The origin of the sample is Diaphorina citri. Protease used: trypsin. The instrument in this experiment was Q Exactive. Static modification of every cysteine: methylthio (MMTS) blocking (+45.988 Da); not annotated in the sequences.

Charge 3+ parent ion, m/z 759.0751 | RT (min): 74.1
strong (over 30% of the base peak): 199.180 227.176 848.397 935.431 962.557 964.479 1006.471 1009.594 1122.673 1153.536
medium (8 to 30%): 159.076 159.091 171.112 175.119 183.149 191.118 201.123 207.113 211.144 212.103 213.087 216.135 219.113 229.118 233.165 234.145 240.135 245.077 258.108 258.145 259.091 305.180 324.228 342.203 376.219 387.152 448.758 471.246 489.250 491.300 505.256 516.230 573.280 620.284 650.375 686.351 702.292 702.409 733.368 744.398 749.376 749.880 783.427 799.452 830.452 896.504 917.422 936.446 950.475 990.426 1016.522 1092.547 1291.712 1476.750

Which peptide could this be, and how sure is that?
1. ILDESKLPLIFASDLDEAASK | 99%

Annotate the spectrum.
y9 = 935.431, a2 = 199.180, y10 = 1006.471, b9 = 1009.594, y11 = 1153.536, b2 = 227.176, b10 = 1122.673, y8 = 848.397, y6 = 620.284, y7 = 733.368, y14 = 1476.750, b7 = 799.452, b8 = 896.504, y19-NH3++ = 1016.522, y2 = 234.145, y4 = 376.219, int LP = 211.144, int FA = 219.113, int LD = 229.118, int LD-CO = 201.123, y2-H2O = 216.135, int FA-CO = 191.118, y5 = 505.256, int LPL = 324.228, int LP-CO = 183.149, y3 = 305.180, int DEAA = 387.152, b4 = 471.246, b3 = 342.203, y9-H2O = 917.422, int DE = 245.077, b8++ = 448.758, int AS = 159.076